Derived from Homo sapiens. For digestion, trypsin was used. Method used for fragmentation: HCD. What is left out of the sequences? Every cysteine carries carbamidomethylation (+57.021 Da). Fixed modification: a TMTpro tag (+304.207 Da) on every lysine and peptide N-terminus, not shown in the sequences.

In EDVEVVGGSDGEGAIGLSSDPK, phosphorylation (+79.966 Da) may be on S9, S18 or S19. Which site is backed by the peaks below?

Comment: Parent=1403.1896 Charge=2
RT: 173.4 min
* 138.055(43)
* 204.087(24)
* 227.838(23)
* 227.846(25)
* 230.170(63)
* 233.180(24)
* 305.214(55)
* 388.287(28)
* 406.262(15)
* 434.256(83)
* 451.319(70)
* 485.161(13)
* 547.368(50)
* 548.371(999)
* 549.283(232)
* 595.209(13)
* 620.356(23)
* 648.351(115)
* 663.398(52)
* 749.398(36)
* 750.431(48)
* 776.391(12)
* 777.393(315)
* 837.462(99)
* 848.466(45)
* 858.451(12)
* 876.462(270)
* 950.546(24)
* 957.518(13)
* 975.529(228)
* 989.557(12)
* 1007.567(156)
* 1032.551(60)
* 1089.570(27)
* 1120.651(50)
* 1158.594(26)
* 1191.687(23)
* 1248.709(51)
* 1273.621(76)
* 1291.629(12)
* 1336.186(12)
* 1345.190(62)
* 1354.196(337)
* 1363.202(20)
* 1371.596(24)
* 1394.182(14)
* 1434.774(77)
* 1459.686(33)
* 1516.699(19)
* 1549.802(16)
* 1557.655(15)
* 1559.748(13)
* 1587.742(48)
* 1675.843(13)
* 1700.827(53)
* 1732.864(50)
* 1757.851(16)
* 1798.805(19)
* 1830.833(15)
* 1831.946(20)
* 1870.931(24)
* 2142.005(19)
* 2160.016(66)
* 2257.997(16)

Site = S9; peptide = EDVEVVGGS[+79.9663]DGEGAIGLSSDPK. y5 at 837.462, y7 at 1007.567 and y12 at 1434.774 will fit S9 but will not fit S18. ion(s): y5 at 837.462, y7 at 1007.567 and y12 at 1434.774 | fits: S9 | does not fit: S19.

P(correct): 0.99
Matched peaks: 305.21 [intact tag] | 406.26 [a1] | 434.26 [b1] | 451.32 [y1] | 548.37 [y2] | 549.28 [b2] | 620.36 [a3] | 648.35 [b3] | 663.40 [y3] | 749.40 [a4] | 750.43 [y4] | 777.39 [b4] | 837.46 [y5] | 848.47 [a5] | 858.45 [b5-H2O] | 876.46 [b5] | 950.55 [y6] | 957.52 [b6-H2O] | 975.53 [b6] | 989.56 [y7-H2O] | 1007.57 [y7] | 1032.55 [b7] | 1089.57 [b8] | 1120.65 [y8] | 1158.59 [b9-H3PO4] | 1191.69 [y9] | 1248.71 [y10] | 1273.62 [b10-H3PO4] | 1354.20 [precursor-H3PO4++] | 1371.60 [b10] | 1394.18 [precursor-H2O++] | 1434.77 [y12] | 1459.69 [b12-H3PO4] | 1516.70 [b13-H3PO4] | 1549.80 [y13] | 1557.66 [b12] | 1587.74 [b14-H3PO4] | 1675.84 [y15-H3PO4] | 1700.83 [b15-H3PO4] | 1732.86 [y16-H3PO4] | 1757.85 [b16-H3PO4] | 1798.81 [b15] | 1830.83 [y16] | 1831.95 [y17-H3PO4] | 1870.93 [b17-H3PO4] | 2160.02 [b20-H3PO4] | 2258.00 [b20]